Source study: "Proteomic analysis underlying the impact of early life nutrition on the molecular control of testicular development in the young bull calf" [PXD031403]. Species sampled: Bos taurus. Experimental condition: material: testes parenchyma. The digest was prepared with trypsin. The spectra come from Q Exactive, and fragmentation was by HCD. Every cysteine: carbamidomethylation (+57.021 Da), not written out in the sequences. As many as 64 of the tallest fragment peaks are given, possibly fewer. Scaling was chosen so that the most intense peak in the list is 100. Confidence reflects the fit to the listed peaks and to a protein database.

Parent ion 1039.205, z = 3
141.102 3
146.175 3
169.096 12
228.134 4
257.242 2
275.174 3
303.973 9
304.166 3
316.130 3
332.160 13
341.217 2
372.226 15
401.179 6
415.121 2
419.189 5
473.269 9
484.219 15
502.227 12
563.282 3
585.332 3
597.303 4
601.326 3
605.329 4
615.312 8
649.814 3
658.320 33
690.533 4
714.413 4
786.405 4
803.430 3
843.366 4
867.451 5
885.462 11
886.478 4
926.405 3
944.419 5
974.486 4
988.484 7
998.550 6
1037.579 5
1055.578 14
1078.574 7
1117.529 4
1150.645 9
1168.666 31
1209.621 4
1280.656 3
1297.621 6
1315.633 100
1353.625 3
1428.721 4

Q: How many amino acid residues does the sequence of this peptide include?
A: 28 residues long.

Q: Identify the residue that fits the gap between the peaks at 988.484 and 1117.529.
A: Delta = 129.045; match: glutamate (E) (residue mass 129.043).

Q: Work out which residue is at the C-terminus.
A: Lysine, written K.

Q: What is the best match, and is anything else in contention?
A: LSLEQSQVLGIPAYSTIPTENCLQTPQK
How sure: very high

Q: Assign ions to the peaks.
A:
mz,ion
275.174,y2 +QK
372.226,y3 +P
473.269,y4 +T
601.326,y5 +Q
714.413,y6 +L
988.484,y8 +NC
1117.529,y9 +E
1315.633,y11 +PT
658.320,y11²⁺
1428.721,y12 +I
974.486,y17²⁺
786.405,b7
885.462,b8 +V
998.550,b9 +L
1055.578,b10 +G
1168.666,b11 +I
228.134,y4-H2O²⁺
1297.621,y11-H2O
649.814,y11-NH3²⁺
867.451,b8-H2O
1037.579,b10-H2O
1150.645,b11-H2O
141.102,internal-PA-CO
169.096,internal-PA
332.160,internal-PAY
341.217,internal-QVL
419.189,internal-PAYS

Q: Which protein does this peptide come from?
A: Uncharacterized protein (IFI16, A0A3Q1MUY5), residues 213 to 240.

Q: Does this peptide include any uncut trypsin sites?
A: No.

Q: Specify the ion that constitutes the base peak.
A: The ion y11 gives the peak at m/z 1315.633; it corresponds to the last 11 residues (PTENCLQTPQK), charge 1+.